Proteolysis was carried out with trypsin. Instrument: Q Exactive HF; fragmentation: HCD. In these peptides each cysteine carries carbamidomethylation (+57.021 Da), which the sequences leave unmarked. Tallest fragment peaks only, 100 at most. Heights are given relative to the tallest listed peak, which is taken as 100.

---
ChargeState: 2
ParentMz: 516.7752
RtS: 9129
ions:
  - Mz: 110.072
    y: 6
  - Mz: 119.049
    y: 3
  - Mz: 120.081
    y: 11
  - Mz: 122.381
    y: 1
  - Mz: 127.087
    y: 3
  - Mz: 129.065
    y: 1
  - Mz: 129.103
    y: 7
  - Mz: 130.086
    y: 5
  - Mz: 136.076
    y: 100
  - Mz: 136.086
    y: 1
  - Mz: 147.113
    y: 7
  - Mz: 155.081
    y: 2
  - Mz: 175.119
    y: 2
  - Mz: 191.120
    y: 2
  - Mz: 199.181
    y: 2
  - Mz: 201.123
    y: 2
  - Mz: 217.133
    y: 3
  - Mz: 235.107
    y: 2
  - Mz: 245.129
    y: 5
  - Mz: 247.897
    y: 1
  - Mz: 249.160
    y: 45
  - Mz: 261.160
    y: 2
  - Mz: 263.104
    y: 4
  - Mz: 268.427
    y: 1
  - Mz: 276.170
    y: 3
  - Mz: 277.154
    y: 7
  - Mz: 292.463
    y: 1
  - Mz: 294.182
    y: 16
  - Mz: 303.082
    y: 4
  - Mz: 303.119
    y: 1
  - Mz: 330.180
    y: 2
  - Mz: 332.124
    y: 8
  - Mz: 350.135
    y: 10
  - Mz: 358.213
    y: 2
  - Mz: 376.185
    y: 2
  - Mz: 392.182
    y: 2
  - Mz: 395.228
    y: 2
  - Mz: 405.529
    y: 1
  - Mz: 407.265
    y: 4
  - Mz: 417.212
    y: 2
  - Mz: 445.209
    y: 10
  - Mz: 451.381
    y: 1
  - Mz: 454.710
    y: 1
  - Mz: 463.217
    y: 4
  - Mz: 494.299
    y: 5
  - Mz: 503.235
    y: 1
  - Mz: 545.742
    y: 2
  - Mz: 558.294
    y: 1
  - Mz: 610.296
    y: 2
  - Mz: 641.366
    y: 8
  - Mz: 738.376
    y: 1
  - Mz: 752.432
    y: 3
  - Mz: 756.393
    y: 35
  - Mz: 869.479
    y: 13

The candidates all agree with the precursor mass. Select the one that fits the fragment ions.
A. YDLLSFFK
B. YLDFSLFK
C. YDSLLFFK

Choose B, YLDFSLFK. Counting the matched b and y ions gives 5 for A, 9 for B and 3 for C.

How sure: 99%
Fragment annotation:
147.113 y1
294.182 y2
407.265 y3
494.299 y4
641.366 y5
756.393 y6
869.479 y7
277.154 b2
392.182 b3
129.103 y1-H2O
130.086 y1-NH3
276.170 y2-H2O
738.376 y6-H2O
249.160 a2
201.123 internal-SL
235.107 internal-FS
261.160 internal-LF
263.104 internal-DF
332.124 internal-DFS-H2O
350.135 internal-DFS
376.185 internal-LDF
463.217 internal-LDFS
120.081 imm(F)
136.076 imm(Y)